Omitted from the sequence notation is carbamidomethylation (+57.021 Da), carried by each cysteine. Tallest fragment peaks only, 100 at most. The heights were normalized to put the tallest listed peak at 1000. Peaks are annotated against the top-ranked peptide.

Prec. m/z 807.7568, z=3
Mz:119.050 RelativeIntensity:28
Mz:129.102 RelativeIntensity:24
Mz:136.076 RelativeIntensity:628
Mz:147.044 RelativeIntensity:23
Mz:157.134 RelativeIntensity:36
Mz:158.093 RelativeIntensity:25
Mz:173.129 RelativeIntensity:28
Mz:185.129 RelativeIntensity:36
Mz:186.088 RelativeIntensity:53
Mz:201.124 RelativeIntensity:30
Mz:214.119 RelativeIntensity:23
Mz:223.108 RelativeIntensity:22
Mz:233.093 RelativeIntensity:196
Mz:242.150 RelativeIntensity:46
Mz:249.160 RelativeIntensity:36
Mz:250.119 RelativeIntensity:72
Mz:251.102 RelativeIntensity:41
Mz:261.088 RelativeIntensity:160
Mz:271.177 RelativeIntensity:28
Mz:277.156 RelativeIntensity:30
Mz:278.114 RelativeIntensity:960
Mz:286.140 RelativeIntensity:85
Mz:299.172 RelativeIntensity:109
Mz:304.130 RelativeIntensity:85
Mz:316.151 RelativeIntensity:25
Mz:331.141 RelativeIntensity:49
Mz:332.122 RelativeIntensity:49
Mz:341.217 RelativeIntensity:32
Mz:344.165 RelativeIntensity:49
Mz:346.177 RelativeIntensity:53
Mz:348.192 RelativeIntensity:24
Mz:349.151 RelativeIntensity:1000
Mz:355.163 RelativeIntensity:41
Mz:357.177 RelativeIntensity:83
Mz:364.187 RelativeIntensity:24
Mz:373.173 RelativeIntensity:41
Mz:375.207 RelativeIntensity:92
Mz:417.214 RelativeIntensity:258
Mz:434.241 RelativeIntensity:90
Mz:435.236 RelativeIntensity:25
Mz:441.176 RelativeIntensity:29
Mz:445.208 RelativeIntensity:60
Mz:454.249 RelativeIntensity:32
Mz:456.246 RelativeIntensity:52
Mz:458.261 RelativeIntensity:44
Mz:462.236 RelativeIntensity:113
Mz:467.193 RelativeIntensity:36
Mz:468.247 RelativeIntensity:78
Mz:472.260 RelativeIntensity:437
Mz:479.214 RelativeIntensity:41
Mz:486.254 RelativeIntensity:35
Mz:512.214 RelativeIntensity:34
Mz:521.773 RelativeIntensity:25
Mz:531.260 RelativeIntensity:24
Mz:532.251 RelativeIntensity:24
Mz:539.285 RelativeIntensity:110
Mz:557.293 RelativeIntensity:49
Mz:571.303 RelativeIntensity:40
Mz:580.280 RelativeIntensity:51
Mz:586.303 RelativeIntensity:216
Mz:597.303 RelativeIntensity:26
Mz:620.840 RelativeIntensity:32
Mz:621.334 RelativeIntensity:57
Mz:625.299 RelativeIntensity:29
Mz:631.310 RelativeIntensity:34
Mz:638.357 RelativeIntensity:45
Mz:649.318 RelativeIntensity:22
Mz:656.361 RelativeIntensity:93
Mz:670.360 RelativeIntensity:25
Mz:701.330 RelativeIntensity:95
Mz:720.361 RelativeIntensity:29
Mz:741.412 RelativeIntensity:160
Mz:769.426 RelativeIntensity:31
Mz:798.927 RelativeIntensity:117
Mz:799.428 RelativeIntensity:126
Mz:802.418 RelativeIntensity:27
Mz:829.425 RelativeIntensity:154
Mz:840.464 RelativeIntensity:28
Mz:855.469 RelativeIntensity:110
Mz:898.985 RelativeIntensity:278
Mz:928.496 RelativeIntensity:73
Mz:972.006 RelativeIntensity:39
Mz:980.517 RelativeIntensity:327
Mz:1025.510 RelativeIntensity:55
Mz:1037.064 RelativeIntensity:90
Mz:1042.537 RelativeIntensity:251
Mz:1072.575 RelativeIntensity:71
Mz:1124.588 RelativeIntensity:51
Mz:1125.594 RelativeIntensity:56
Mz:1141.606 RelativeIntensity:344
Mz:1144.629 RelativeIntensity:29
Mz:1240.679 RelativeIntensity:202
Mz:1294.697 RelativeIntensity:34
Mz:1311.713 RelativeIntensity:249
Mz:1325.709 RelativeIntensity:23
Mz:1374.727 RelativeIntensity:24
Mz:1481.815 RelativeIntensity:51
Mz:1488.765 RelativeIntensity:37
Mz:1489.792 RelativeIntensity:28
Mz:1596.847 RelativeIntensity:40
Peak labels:
- y3, 375.207
- y4, 472.260
- y5, 586.303
- y6, 701.330
- y7, 829.425
- y8, 928.496
- y9, 1042.537
- y9(2+), 521.773
- y10, 1141.606
- y10(2+), 571.303
- y11, 1240.679
- y11(2+), 620.840
- y12, 1311.713
- y12(2+), 656.361
- y14, 1481.815
- y14(2+), 741.412
- y15, 1596.847
- y15(2+), 798.927
- y16(2+), 855.469
- y17(2+), 898.985
- y18(2+), 980.517
- y19(2+), 1037.064
- b2, 278.114
- b3, 349.151
- b4, 462.236
- b5, 625.299
- y1-H2O, 129.102
- y4-H2O, 454.249
- y9-NH3, 1025.510
- y10-NH3, 1124.588
- y12-NH3, 1294.697
- y18-NH3(2+), 972.006
- b2-NH3, 261.088
- b3-H2O, 331.141
- b3-NH3, 332.122
- b4-NH3, 445.208
- a2, 250.119
- a4, 434.241
- a5, 597.303
- internal AL-CO, 157.134
- internal NA-CO, 158.093
- internal SL-CO, 173.129
- internal AL, 185.129
- internal NA, 186.088
- internal SL, 201.124
- internal VN, 214.119
- internal YS-CO, 223.108
- internal YS-H2O, 233.093
- internal GLA, 242.150
- internal LY-CO, 249.160
- internal YS, 251.102
- internal LY, 277.156
- internal LDG, 286.140
- internal NAL, 299.172
- internal SLD, 316.151
- internal GLAV, 341.217
- internal LYS-H2O, 346.177
- internal ALY, 348.192
- internal DGLA, 357.177
- internal LYS, 364.187
- internal SLDG, 373.173
- internal YSLD, 479.214
- imm. Y, 136.076
- y15(2+) 13C, 799.428
- y10-NH3 13C, 1125.594
Candidates, best first:
- YNALYSLDGLAVVNVKDNPPMK | 0.99
Modified residues: none | Formula: C109H173N27O33S | Theoretical neutral mass: 2420.2410 Da | Precursor error: +3.1 ppm | Share of listed intensity explained: 84% | Cleavages seen: 17 of 21 | From protein: Exocyst complex component 8 (EXOC8, Q8IYI6) | Residues the ladder does not order: Y1-N2, G9-L10, P20-K22

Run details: Sample origin: Homo sapiens. The protease used was trypsin. MS2 fragmentation method: HCD.